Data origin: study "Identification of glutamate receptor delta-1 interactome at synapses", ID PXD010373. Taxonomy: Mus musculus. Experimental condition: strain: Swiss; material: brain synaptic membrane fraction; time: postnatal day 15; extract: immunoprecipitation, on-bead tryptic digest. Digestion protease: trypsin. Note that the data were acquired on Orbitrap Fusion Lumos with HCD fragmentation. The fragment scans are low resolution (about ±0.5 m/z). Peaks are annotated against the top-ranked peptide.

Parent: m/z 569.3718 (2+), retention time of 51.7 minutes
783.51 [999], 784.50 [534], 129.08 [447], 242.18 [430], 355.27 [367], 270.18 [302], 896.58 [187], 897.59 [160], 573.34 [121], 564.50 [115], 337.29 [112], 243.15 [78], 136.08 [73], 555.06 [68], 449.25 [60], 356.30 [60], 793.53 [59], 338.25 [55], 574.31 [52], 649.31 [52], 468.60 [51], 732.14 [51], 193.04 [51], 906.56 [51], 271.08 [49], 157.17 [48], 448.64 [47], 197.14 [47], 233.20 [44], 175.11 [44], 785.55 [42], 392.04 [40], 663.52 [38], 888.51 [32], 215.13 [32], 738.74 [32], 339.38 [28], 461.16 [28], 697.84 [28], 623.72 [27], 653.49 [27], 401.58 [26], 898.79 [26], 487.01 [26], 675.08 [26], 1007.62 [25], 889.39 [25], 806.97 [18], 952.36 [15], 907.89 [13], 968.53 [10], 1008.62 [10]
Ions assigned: y(7) (783.51); y(7) 13C (784.50); y(1)-18 (129.08); b(2) (242.18); y(3) or b(3) (355.27); y(8) (896.58); y(5)-17 (564.50); b(3)-18 (337.29); b(6)-17 (653.49); y(9)-17 (1007.62); y(9)-17 13C (1008.62)
Top candidate: IKLTTLLAHK
How sure: 0.60
Close rivals: IKIPIPTSLR, 0.20
More than one peptide fits the precursor and some of the fragments.